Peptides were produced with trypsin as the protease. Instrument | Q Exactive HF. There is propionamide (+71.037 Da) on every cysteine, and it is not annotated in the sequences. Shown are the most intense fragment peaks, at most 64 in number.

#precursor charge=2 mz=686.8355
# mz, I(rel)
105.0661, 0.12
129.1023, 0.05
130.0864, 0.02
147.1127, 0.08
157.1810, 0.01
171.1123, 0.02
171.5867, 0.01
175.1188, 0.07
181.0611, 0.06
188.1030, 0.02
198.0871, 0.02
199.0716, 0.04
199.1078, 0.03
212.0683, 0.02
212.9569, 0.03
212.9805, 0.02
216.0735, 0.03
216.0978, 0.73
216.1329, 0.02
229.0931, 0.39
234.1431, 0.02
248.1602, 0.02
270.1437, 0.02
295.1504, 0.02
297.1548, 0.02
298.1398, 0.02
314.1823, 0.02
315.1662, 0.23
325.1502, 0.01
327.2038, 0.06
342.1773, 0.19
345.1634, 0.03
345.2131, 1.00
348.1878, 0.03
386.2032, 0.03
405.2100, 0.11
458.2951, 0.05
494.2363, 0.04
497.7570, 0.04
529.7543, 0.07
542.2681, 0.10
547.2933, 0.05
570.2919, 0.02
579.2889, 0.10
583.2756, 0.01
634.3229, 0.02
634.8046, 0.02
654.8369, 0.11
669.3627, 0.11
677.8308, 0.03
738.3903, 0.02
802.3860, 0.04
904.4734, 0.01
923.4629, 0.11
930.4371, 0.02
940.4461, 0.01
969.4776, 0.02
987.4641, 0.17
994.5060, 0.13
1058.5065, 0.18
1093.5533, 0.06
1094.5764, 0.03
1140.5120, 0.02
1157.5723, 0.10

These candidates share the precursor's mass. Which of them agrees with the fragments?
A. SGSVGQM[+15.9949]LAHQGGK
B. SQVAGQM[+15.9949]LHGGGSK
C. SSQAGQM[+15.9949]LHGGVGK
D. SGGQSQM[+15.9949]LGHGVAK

SQVAGQM[+15.9949]LHGGGSK, listed as B. A count of matched b and y ions gives 1 for A, 16 for B, 1 for C and 1 for D.

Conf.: high, 99%
Fragment matches:
- 147.1127: y1
- 234.1431: y2
- 348.1878: y4
- 405.2100: y5
- 542.2681: y6
- 802.3860: y8
- 930.4371: y9
- 987.4641: y10
- 494.2363: y10 2+
- 1058.5065: y11
- 529.7543: y11 2+
- 1157.5723: y12
- 579.2889: y12 2+
- 216.0978: b2
- 315.1662: b3
- 386.2032: b4
- 129.1023: y1-H2O
- 130.0864: y1-NH3
- 216.1329: y2-H2O
- 738.3903: y8-CH4SO
- 923.4629: y10-CH4SO
- 994.5060: y11-CH4SO
- 497.7570: y11-CH4SO 2+
- 547.2933: y12-CH4SO 2+
- 634.8046: y13-NH3 2+
- 198.0871: b2-H2O
- 199.0716: b2-NH3
- 297.1548: b3-H2O
- 298.1398: b3-NH3
- 188.1030: a2
- 654.8369: parent-CH4SO 2+
- 677.8308: parent-H2O 2+
- 171.1123: internal VA